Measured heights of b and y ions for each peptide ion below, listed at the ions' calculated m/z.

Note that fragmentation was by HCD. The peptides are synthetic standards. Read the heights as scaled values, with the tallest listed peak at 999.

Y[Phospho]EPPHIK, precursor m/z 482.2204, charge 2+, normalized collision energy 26
817.328		10 <b6>
720.404		10 <y6>
704.244		10 <b5>
591.361		999 <y5>
494.309		90 <y4>
397.256		70 <y3>
373.080		320 <b2>
296.184		120 <y5^2>
260.197		20 <y2>
147.113		30 <y1>

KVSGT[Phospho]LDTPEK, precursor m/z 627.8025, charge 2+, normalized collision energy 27
1126.503		461 <y10>
1108.492		292 <b10>
1027.434		999 <y9>
940.402		92 <y8>
882.397		261 <b8>
781.349		554 <b7>
702.367		384 <y6>
666.322		77 <b6>
589.283		200 <y5>
474.256		999 <y4>
373.208		569 <y3>
315.203		92 <b3>
276.155		108 <y2>
228.171		307 <b2>
147.113		554 <y1>

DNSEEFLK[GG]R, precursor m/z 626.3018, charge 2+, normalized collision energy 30
1136.569		50 <y8>
1022.527		809 <y7>
935.495		500 <y6>
806.452		999 <y5>
722.263		30 <b6>
677.409		829 <y4>
575.194		40 <b5>
568.788		60 <y8^2>
530.341		450 <y3>
511.767		110 <y7^2>
468.251		30 <y6^2>
446.152		60 <b4>
417.257		290 <y2>
317.109		170 <b3>
230.077		559 <b2>
175.119		320 <y1>

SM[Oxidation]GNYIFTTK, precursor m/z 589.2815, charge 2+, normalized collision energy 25
943.488		999 <y8>
886.467		90 <y7>
829.355		20 <b7>
772.424		150 <y6>
682.286		40 <b6>
609.361		240 <y5>
569.202		80 <b5>
545.766		180 <y9^2>
496.277		430 <y4>
406.139		90 <b4>
349.208		310 <y3>
292.096		80 <b3>
248.160		170 <y2>
235.075		599 <b2>
147.113		90 <y1>

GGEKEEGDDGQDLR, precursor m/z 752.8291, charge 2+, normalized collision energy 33
1330.539		10 <b13>
1261.566		50 <y11>
1217.455		180 <b12>
1133.471		539 <y10>
1102.428		20 <b11>
1004.428		539 <y9>
974.370		50 <b10>
917.348		90 <b9>
875.385		509 <y8>
818.364		90 <y7>
802.321		80 <b8>
724.318		40 <y13^2>
703.337		280 <y6>
695.808		60 <y12^2>
687.294		60 <b7>
631.286		370 <y11^2>
630.273		200 <b6>
588.310		390 <y5>
531.289		20 <y4>
501.230		290 <b5>
403.230		60 <y3>
372.188		110 <b4>
288.203		999 <y2>
244.093		60 <b3>
175.119		140 <y1>
115.050		40 <b2>

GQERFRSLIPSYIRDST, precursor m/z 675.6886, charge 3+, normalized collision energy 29
938.458		999 <y8>
841.405		111 <y7>
774.420		222 <b13^2>
717.878		333 <b12^2>
636.346		333 <b11^2>
544.304		333 <b9^2>
487.762		222 <b8^2>
469.733		555 <y8^2>
387.704		222 <b6^2>

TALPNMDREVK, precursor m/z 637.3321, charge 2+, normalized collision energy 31
1127.551		40 <b10>
1101.572		50 <y9>
1028.483		60 <b9>
988.488		999 <y8>
891.435		110 <y7>
777.392		60 <y6>
646.352		40 <y5>
586.808		20 <y10^2>
531.325		80 <y4>
494.748		979 <y8^2>
446.221		10 <y7^2>
286.176		70 <b3>
246.181		70 <y2>
173.092		410 <b2>
147.113		70 <y1>

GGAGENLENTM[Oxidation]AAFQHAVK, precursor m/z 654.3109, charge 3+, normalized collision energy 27
1362.647		60 <y12>
1233.604		90 <y11>
1119.562		60 <y10>
1090.447		10 <b11>
1018.514		100 <y9>
943.412		40 <b10>
923.941		120 <y17^2>
907.910		20 <b18^2>
888.423		839 <y16^2>
871.478		350 <y8>
859.912		330 <y15^2>
858.376		20 <b17^2>
800.441		290 <y7>
795.391		999 <y14^2>
738.369		639 <y13^2>
729.404		360 <y6>
728.321		20 <b8>
681.827		879 <y12^2>
617.306		350 <y11^2>
599.278		100 <b7>
582.336		100 <y5>
560.284		180 <y10^2>
509.761		90 <y9^2>
486.194		60 <b6>
454.277		150 <y4>
436.243		40 <y8^2>
400.724		80 <y7^2>
372.151		170 <b5>
365.206		40 <y6^2>
317.218		110 <y3>
246.181		80 <y2>
243.109		200 <b4>
186.087		280 <b3>
147.113		150 <y1>
115.050		90 <b2>

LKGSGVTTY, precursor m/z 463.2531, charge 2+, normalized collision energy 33
812.415		40 <y8>
744.425		70 <b8>
643.377		110 <b7>
542.330		160 <b6>
443.261		40 <b5>
386.240		40 <b4>
384.177		70 <y3>
322.192		10 <b7^2>
283.129		480 <y2>
242.186		90 <b2>
182.081		999 <y1>

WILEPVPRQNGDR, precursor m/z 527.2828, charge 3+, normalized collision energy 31
697.381		240 <y12^2>
640.839		999 <y11^2>
584.297		140 <y10^2>
519.776		490 <y9^2>
421.715		30 <y7^2>
300.171		70 <b2>
175.119		60 <y1>

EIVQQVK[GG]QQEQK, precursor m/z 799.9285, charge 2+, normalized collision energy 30
1356.723		150 <y10>
1324.686		30 <b10>
1257.655		390 <y9>
1195.643		30 <b9>
1129.596		609 <y8>
1067.584		30 <b8>
1001.537		739 <y7>
939.526		50 <b7>
902.469		999 <y6>
735.407		30 <y11^2>
697.388		150 <b6>
678.865		410 <y10^2>
660.331		470 <y5>
629.331		230 <y9^2>
598.320		230 <b5>
565.302		80 <y8^2>
532.273		290 <y4>
501.272		30 <y7^2>
470.261		170 <b4>
451.738		30 <y6^2>
404.214		150 <y3>
342.202		200 <b3>
275.171		170 <y2>
243.134		639 <b2>
147.113		130 <y1>